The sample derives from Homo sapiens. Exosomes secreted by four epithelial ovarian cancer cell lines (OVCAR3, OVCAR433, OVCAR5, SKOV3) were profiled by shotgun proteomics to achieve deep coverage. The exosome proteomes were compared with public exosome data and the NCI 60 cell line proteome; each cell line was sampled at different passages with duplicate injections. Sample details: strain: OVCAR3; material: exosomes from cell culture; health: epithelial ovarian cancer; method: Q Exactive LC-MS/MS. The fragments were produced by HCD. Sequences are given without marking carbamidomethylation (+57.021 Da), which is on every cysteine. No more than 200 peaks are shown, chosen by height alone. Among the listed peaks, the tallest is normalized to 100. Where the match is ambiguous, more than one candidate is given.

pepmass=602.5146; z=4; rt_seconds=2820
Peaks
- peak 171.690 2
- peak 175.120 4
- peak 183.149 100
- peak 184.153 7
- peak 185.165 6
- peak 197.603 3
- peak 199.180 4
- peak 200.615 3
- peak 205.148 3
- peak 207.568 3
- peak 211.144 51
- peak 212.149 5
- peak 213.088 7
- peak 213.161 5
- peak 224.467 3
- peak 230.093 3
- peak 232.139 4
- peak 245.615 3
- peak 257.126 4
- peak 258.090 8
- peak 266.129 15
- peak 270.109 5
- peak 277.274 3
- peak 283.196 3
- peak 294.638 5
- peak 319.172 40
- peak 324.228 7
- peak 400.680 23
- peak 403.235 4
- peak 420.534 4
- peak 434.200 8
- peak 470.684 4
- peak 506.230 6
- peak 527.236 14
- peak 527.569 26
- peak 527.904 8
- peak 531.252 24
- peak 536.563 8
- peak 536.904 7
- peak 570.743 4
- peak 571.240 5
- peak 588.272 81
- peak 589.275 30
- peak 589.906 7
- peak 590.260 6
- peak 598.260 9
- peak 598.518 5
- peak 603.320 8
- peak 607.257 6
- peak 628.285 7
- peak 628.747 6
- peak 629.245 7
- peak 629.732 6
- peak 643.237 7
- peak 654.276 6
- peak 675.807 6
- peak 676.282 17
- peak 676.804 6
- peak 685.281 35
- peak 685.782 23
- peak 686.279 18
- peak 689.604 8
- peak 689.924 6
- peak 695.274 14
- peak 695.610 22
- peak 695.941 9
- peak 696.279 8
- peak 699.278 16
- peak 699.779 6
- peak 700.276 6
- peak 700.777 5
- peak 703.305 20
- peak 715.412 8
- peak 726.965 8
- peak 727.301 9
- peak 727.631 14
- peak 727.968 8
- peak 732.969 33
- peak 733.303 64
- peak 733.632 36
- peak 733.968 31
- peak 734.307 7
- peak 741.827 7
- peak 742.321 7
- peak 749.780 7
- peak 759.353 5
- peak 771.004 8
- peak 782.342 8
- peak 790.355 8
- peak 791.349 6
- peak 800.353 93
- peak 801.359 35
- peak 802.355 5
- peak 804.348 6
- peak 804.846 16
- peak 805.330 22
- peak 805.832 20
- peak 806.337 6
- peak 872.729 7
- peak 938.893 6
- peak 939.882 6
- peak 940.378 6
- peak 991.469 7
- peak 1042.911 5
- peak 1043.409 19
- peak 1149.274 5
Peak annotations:
| m/z | ion |
|---|---|
| 175.12 | y1 |
| 183.15 | a2 |
| 184.15 | a2 M+1 |
| 211.14 | b2 |
| 212.15 | b2 M+1 |
| 213.09 | int PD |
| 230.09 | int PC-CO |
| 232.14 | y2 |
| 257.13 | y5-H2O 2+ |
| 258.09 | int PC |
| 266.13 | y5 2+ |
| 270.11 | int PDG |
| 294.64 | y6 2+ |
| 319.17 | y3 |
| 324.23 | b3 |
| 400.68 | y8 2+ |
| 434.20 | y4 |
| 531.25 | y5 |
| 536.56 | b14 3+ |
| 571.24 | y6-NH3 |
| 588.27 | y6 |
| 589.28 | y6 M+1 |
| 589.91 | y15 3+ |
| 598.26 | p-NH3 4+ |
| 607.26 | b16 3+ |
| 675.81 | b12 2+ |
| 685.28 | y7-H2O |
| 686.28 | y7-H2O M+1 |
| 695.27 | y19 3+ |
| 695.61 | y19 3+ M+1 |
| 695.94 | y19 3+ M+2 |
| 696.28 | y19 3+ M+3 |
| 703.31 | y7 |
| 732.97 | y20 3+ |
| 733.30 | y20 3+ M+1 |
| 733.63 | y20 3+ M+2 |
| 733.97 | y20 3+ M+3 |
| 782.34 | y8-H2O |
| 800.35 | y8 |
| 801.36 | y8 M+1 |
| 802.36 | y8 M+2 |
| 804.35 | b14 2+ |
| 938.89 | b17 2+ |
Top candidate: PIIGSGDHCRPCPCPDGPDSGR
Estimated probability: 0.99
Other candidates: none close
PTMs: only the fixed ones
Explained intensity: 65%
Bonds covered: 12 of 21
From protein: Laminin subunit beta-1 (LAMB1, P07942)
Protein positions: 906-927
Neutral mass: 2406.029 Da
Residues whose order the peaks leave open: P1-I2, G4-D7, H8-C12, P13-C14